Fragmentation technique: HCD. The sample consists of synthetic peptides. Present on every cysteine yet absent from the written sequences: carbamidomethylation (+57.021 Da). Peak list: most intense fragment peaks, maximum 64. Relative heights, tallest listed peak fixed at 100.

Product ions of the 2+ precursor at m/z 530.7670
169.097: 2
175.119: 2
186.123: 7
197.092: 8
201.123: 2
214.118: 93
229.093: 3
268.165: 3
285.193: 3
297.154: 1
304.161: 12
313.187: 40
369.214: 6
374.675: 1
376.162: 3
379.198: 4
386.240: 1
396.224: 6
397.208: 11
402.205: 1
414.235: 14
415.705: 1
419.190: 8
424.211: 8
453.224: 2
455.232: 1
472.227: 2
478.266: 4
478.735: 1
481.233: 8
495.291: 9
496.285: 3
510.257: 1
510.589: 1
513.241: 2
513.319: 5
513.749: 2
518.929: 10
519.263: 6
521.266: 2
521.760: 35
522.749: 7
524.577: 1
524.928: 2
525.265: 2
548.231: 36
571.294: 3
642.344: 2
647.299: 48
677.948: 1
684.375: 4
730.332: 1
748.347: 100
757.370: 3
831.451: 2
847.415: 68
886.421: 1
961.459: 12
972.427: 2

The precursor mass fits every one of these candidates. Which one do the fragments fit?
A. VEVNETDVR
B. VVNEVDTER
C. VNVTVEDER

It is C, VNVTVEDER. b and y ions matched: 4 for A, 9 for B and 17 for C.

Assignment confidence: near certain
What each peak is: y1 (175.119), a2 (186.123), b2-NH3 (197.092), internal VT (201.123), b2 (214.118), a3 (285.193), y2 (304.161), b3 (313.187), y6 2+ (374.675), a4 (386.240), b4-H2O (396.224), b4-NH3 (397.208), b4 (414.235), y3 (419.190), y7 2+ (424.211), y8-H2O 2+ (472.227), y8 2+ (481.233), b5-H2O (495.291), parent-H2O 2+ (521.760), y4 (548.231), b6 (642.344), y5 (647.299), y6-H2O (730.332), y6 (748.347), b7 (757.370), y7 (847.415), b8 (886.421), y8 (961.459)